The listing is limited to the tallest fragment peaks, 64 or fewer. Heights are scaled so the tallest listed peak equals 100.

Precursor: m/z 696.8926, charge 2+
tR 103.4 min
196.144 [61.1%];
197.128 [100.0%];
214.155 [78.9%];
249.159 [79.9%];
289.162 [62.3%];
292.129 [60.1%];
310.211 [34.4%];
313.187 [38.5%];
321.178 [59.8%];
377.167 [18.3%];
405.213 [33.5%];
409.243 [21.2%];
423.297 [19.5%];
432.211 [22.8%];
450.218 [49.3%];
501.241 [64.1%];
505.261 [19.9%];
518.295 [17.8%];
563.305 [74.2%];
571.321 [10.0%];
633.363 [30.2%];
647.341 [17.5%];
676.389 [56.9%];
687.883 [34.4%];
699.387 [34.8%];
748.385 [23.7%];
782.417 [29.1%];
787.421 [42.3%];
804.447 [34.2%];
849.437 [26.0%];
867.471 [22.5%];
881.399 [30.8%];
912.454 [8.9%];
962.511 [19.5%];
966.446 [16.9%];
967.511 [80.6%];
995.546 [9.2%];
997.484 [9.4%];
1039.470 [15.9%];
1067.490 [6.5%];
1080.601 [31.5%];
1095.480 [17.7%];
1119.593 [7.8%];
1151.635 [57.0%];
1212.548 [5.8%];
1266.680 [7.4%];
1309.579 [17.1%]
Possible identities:
  QLALYQILESSK - 0.99
PTMs: none
Chemical formula: C63H105N15O20
Theoretical neutral mass: 1391.7660 Da
Precursor error: +3.3 ppm
Share of listed intensity explained: 52%
Bond coverage: 8 of 11
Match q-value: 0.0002
Species: Salmo salar
Observed mass: 1391.771 Da
Cleavage: one end was not made by the enzyme
Order not fixed by the main ion series: Q1-L2, S10-K12
Marked peaks:
321.178  y3
450.218  y4
563.305  y5
676.389  y6
804.447  y7
967.511  y8
1080.601  y9
1151.635  y10
313.187  b3
432.211  y4-H2O
787.421  y7-NH3
409.243  b4-NH3
571.321  b5-H2O
699.387  b6-H2O
214.155  a2
687.883  parent-H2O^2
292.129  YQ internal
405.213  LYQ internal
518.295  LYQI internal

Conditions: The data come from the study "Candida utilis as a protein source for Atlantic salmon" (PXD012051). Sampled organism(s): Salmo salar. For digestion, trypsin was used. Mass spectrometer used: Q Exactive.